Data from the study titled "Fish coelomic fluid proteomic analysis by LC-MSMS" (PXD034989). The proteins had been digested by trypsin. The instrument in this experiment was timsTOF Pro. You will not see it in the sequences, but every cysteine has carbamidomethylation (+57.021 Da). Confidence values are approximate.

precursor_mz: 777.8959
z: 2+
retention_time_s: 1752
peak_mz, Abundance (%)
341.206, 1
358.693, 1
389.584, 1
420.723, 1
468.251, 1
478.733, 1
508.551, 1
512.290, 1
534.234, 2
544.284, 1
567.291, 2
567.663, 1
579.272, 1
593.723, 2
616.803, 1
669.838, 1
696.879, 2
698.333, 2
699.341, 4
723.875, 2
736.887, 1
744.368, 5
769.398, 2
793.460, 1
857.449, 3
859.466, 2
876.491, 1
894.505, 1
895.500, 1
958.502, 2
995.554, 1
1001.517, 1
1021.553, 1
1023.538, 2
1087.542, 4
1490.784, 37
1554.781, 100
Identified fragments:
mz,ion
468.25,y4
698.33,y6
1021.55,y9
534.23,b4
744.37,b6
857.45,b7
958.50,b8
1087.54,b9
579.27,y5-H2O
567.29,y10-NH3++
793.46,b7-CH4SO
420.72,b7-NH3++
894.51,b8-CH4SO
1023.54,b9-CH4SO
616.80,b10-H2O++
1554.78,precursor
Candidate peptides:
1. TRM(ox)EPIITEYSAK (90%)
Molecular formula: C67H111N17O23S; Theoretical neutral mass: 1553.7759 Da; Intensity explained: 66%; Backbone bonds with an ion: 5 of 12; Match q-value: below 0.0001; From protein: Apolipoprotein A-Ib (apoa1b, A0A8C9ZIM2); Residues: 135-147; Measured neutral mass: 1553.777 Da